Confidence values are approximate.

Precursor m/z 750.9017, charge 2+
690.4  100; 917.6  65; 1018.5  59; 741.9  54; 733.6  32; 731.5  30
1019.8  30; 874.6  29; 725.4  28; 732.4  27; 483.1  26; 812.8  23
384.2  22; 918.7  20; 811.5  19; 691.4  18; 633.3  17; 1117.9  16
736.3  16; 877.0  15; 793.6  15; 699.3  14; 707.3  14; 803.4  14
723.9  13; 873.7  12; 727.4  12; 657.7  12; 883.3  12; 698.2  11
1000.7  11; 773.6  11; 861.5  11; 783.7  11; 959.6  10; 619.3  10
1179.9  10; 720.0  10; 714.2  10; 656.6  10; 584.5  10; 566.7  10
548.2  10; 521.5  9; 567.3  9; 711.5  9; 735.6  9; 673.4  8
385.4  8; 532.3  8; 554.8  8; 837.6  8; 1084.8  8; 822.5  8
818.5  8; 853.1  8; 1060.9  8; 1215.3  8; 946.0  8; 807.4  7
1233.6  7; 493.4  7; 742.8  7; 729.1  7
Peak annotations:
690.4	y6
917.6	y9
1018.5	y10
741.9	p-H2O++
483.1	b4
384.2	b3
918.7	y9 M+1
811.5	b8
691.4	y6 M+1
633.3	y5
803.4	y7
698.2	b7
584.5	b5
673.4	y6-NH3 or y13++
532.3	y4
1084.8	b11
Top hit: (+42.01)-LLDVTGGLGTDELR
Probability: 0.85
Other candidates: anything else (confidence 0.15)
Molecular formula: C64H109N17O24
Precursor mass error: +3.8 ppm
Backbone bonds with an ion: 8 of 13
Organism: Homo sapiens
Observed mass: 1499.789 Da

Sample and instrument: The origin of the sample is Homo sapiens. Digestion protease: trypsin. The instrument was LTQ Orbitrap Velos, and the fragmentation method was CID. MS2 resolution: low (0.5 m/z tolerance).